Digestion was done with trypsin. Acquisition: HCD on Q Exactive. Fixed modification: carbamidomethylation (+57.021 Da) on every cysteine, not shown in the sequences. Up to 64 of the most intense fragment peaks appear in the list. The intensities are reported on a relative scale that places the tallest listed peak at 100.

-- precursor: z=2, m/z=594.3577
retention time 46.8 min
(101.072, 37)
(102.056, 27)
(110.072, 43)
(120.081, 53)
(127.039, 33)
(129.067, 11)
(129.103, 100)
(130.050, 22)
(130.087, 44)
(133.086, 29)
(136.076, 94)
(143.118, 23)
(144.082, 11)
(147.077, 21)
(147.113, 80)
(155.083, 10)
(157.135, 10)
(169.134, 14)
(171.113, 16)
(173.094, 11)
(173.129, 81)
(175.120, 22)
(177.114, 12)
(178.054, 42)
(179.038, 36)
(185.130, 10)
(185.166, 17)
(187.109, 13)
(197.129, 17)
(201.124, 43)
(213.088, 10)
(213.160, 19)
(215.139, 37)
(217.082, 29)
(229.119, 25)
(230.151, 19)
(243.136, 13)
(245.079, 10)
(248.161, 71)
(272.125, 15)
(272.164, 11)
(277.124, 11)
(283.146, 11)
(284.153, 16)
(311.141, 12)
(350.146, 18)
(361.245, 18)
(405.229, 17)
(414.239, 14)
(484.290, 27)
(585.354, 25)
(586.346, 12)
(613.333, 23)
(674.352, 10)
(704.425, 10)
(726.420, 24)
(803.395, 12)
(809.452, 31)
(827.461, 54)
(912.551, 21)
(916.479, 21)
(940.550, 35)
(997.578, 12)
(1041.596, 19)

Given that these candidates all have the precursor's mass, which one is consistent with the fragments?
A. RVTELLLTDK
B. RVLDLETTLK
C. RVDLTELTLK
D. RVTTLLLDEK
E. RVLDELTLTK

E, sequence RVLDELTLTK.

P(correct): 99%
Peak identities: 129.103 (y1-H2O), 147.113 (y1), 248.161 (y2), 827.461 (b7), 130.087 (y1-NH3), 940.550 (b8), 809.452 (b7-H2O), 102.056 (imm(E)), 484.290 (b4), 585.354 (precursor-H2O++), 726.420 (b6), 613.333 (b5), 912.551 (a8), 1041.596 (b9), 230.151 (y2-H2O), 361.245 (y3), 405.229 (b7-H2O++), 414.239 (b7++), 704.425 (y6)